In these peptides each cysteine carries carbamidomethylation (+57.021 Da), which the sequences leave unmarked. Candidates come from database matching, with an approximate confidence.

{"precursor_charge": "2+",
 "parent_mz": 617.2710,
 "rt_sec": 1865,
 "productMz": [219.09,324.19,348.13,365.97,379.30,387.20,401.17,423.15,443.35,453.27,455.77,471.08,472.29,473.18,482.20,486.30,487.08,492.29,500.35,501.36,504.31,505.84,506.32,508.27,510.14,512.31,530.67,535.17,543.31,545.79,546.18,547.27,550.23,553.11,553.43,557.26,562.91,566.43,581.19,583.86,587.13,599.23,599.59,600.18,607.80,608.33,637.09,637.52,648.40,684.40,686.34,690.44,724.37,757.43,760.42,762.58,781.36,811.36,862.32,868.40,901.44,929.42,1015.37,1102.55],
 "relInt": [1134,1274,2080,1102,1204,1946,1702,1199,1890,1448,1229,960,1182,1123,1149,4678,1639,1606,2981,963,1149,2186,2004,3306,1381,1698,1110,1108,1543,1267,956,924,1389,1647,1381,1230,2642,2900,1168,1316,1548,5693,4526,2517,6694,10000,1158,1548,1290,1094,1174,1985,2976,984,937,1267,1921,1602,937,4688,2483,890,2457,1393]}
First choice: MSFGSSSSGATSK (99%)
Modifications: none; Monoisotopic mass: 1232.5343 Da; Precursor mass error: -5.6 ppm; Matched intensity: 30%; Cleavages seen: 6 of 12; From protein: Nitronate monooxygenase domain-containing protein (AB1Y20_023529, A0AB34JET3); Protein positions: 268-280; Order taken from the database: S8-K13
Fragment assignments: b_2 (219.09) | b_3-H2O (348.13) | b_3 (365.97) | b_4 (423.15) | a_5 (482.20) | b_5-H2O (492.29) | y_11++ (508.27) | b_5 (510.14) | y_6 (550.23) | precursor-H2O++ (608.33) | b_7 (684.40) | y_8 (724.37) | y_9 (811.36) | y_10 (868.40) | y_11 (1015.37) | y_12 (1102.55)

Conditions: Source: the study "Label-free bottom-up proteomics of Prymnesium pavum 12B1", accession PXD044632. Species sampled: Prymnesium parvum. The peptides result from digestion with trypsin. Recorded with CID fragmentation (instrument: Orbitrap Fusion). Low-resolution MS/MS; allow 0.5 m/z on fragment masses.